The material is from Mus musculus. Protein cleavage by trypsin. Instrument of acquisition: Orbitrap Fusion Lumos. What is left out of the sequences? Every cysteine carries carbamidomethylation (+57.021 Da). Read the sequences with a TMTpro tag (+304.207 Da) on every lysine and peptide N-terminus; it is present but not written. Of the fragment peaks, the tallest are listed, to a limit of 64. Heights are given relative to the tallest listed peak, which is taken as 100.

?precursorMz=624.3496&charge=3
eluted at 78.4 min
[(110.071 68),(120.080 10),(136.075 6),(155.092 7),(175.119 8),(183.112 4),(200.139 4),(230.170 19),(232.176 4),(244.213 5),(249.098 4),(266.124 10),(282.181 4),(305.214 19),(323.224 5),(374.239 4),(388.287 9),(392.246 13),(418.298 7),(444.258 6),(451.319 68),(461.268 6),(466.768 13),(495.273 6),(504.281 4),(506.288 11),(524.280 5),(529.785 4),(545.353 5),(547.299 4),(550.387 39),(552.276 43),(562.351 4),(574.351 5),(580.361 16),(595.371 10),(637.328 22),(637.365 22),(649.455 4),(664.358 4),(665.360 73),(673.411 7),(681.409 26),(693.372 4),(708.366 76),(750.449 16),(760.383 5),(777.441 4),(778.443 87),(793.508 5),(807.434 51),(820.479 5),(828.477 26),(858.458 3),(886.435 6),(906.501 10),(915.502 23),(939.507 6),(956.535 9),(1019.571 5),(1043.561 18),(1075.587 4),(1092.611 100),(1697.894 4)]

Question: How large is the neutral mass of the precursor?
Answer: It is 1870.027 Da, since (m/z − 1.00728) × 3 gives that value.

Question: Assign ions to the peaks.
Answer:
- 451.319: y1 +K
- 580.361: y2 +E
- 681.409: y3 +T
- 828.477: y4 +F
- 956.535: y5 +Q
- 547.299: y6++ +H
- 392.246: b1 +S
- 552.276: b2 +C
- 665.360: b3 +L
- 778.443: b4 +L
- 915.502: b5 +H
- 1043.561: b6 +Q
- 562.351: y2-H2O
- 939.507: y5-NH3
- 1075.587: y6-H2O
- 524.280: a2
- 637.365: a3
- 750.449: a4
- 266.124: HQ internal
- 110.071: Imm-H
- 120.080: Imm-F
- 305.214: intact tag

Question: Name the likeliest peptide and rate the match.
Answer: SCLLHQFTEK 99%